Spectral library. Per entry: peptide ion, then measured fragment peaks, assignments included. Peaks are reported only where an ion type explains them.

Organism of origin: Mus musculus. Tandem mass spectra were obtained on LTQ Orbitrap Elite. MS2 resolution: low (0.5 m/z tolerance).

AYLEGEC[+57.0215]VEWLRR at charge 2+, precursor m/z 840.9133
509.85	197 [y7²⁺]
602.95	1000 [y9²⁺]
613.43	138 [y4-NH3]
630.38	303 [y4]
667.51	97 [y10²⁺]
742.39	225 [y5-NH3]
831.90	272 [parent-H2O²⁺]
922.50	65 [b8]
1129.62	98 [y8-H2O]
1187.66	296 [y9-NH3]
1188.62	201 [y9-NH3+i]
1506.89	164 [b12]
1507.74	135 [b12+i]
Probability correct: 99%

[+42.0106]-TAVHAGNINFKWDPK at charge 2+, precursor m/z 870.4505
451.35	138 [b4]
522.26	61 [b5]
645.58	67 [y11²⁺]
749.01	673 [b13²⁺]
763.61	145 [y13²⁺]
806.40	102 [b8]
820.76	137 [y6]
934.67	192 [y7]
1161.68	63 [y9]
1195.80	88 [b11]
1218.77	151 [y10]
1219.89	66 [y10+i]
1289.85	122 [y11]
1290.80	78 [y11+i]
1363.82	73 [b12-H2O]
1496.74	1000 [b13]
1497.75	722 [b13+i]
Probability correct: 99%